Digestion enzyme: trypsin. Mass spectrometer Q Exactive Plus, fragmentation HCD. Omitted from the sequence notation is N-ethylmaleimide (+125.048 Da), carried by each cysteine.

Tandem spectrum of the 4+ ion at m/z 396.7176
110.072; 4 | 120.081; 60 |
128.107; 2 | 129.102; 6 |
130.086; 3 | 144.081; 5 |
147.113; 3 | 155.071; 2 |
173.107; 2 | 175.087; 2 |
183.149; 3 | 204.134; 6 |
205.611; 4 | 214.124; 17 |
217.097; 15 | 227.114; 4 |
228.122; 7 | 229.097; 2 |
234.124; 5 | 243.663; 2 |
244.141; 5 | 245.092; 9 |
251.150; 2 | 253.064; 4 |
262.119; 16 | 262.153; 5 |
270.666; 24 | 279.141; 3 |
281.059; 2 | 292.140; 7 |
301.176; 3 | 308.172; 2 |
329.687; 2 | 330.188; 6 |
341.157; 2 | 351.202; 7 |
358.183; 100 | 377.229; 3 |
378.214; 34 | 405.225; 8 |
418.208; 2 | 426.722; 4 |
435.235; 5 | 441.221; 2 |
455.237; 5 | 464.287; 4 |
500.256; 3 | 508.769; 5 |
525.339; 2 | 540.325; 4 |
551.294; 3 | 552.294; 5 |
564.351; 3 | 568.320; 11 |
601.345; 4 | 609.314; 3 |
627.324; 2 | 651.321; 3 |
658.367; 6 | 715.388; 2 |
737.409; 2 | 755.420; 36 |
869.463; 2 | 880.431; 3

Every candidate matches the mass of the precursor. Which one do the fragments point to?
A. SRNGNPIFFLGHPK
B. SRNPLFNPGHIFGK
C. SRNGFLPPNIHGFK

Answer: B

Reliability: confident
Peak labels:
358.183 → b3
120.081 → F immonium
755.420 → y7
378.214 → y7^2+
262.119 → internal FN
568.320 → b5
405.225 → internal PGHI
292.140 → internal PGH
351.202 → y3
228.122 → b4^2+
204.134 → y2
658.367 → y6
129.102 → y1-18
330.188 → a3
435.235 → y8^2+
455.237 → b4
234.124 → internal FN-28
552.294 → internal PGHIF
244.141 → b2
508.769 → y9^2+
110.072 → H immonium
601.345 → y5
464.287 → y4
426.722 → y8-17^2+
227.114 → b2-17
540.325 → a5
147.113 → y1
301.176 → y5^2+
500.256 → y9-17^2+
130.086 → y1-17
609.314 → internal PGHIFG
551.294 → b5-17
341.157 → b3-17
329.687 → y6^2+
715.388 → b6
869.463 → y8
308.172 → internal GHI
251.150 → internal HI